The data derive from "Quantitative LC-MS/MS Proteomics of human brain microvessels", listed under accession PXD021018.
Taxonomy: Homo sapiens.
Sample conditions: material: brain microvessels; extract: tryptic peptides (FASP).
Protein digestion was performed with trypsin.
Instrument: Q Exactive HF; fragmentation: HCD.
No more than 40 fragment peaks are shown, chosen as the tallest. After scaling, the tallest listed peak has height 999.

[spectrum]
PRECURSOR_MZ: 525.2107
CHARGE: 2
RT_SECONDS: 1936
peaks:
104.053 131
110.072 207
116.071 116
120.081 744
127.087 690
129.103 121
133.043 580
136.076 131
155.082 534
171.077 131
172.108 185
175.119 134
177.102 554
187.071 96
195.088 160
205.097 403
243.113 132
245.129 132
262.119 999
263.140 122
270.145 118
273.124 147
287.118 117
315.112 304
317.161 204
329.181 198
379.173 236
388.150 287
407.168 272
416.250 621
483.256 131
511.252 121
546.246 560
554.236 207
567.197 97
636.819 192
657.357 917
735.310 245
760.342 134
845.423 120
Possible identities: no reliable match